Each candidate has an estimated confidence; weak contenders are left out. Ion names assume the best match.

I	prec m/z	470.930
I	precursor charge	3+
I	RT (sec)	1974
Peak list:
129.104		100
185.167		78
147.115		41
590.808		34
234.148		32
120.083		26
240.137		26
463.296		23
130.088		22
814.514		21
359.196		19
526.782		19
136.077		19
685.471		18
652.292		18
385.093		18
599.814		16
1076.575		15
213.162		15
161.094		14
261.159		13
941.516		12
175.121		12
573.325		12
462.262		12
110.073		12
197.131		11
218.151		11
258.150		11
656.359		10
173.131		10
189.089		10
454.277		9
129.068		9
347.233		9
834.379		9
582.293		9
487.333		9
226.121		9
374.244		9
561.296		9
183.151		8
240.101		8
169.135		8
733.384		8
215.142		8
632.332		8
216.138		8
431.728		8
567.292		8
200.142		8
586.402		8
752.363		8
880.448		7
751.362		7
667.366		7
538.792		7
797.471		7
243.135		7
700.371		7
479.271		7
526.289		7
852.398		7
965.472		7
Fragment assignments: 147.115 (y1 +K), 234.148 (y2 +S), 347.233 (y3 +L), 941.516 (y9), 599.814 (y11++ +EQ), 656.359 (y12++ +I), 213.162 (b2 +VI), 129.104 (y1-H2O), 130.088 (y1-NH3), 216.138 (y2-H2O), 526.289 (y10-H2O++), 526.782 (y10-NH3++), 590.808 (y11-H2O++), 185.167 (a2), 110.073 (Imm-H)
Candidates:
1. VIEQGSHEALLSK, probability 0.99
Modifications: none
Formula: C61H103N17O21
Explained intensity: 43%
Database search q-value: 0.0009
From protein: ABC transporter ATP-binding protein (C122C_0973, A0A9Q3XTC2)
Species: Leuconostoc gasicomitatum
Order not shown by the fragments: E3-Q4, G5-L10
Likely co-fragmented peptide: KEVVLLNK/2 at m/z 471.81, with 258.150 (b2), 261.159 (y2), 374.244 (y3), 487.333 (y4), 586.402 (y5), 685.471 (y6), 814.514 (y7)

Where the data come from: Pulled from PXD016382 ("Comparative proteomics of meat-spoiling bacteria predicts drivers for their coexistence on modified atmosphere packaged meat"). Recorded for this sample: material: bacterial cells; medium: meat simulation medium; time: exponential growth phase. The protease here was trypsin. Run on Q Exactive HF-X, fragmented with HCD.